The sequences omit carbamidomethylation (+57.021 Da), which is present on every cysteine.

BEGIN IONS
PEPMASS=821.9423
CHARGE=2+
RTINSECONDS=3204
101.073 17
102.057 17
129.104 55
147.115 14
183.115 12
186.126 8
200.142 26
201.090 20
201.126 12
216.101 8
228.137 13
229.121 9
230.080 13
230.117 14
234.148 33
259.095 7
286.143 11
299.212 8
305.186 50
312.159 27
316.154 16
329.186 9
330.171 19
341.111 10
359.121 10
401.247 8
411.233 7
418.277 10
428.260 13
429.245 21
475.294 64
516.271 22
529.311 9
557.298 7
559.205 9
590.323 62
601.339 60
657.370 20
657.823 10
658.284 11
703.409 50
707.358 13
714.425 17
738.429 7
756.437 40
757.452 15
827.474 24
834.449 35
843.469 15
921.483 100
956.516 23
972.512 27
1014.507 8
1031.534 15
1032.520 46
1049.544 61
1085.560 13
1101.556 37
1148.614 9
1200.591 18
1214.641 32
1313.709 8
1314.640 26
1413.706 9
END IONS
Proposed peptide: ISEVLEEEIPSELR - 99%
Monoisotopic mass: 1641.8461 Da; Error: +14.5 ppm; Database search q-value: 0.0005; Protein: Glycerol-3-phosphate dehydrogenase [NAD(P)+] (gpsA, A0A7Z8D0U1); Residues: 117-130; Taxon: Carnobacterium divergens; Observed mass: 1641.870 Da
Fragment ions: 601.339 y5, 714.425 y6, 843.469 y7, 972.512 y8, 1101.556 y9, 1214.641 y10, 1313.709 y11, 201.126 b2, 330.171 b3, 429.245 b4, 183.115 b2-18, 312.159 b3-18, 411.233 b4-18, 401.247 a4, 102.057 immonium E
Probably co-isolated: AKVETQVAEENNVQSMIDGLASK (3+), giving 147.115 y1, 200.142 b2, 234.148 y2, 299.212 b3, 305.186 y3, 475.294 y5, 590.323 y6, 657.370 b6, 703.409 y7, 756.437 b7, 827.474 b8, 834.449 y8, 921.483 y9, 956.516 b9, 1049.544 y10, 1085.560 b10, 1148.614 y11

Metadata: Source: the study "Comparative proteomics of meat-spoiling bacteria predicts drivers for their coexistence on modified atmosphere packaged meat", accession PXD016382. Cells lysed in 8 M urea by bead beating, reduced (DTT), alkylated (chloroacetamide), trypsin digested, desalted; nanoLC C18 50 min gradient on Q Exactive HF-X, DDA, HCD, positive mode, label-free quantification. The sample: material: bacterial cells; medium: meat simulation medium; time: exponential growth phase. The digesting enzyme was trypsin. Acquired on Q Exactive HF-X with HCD.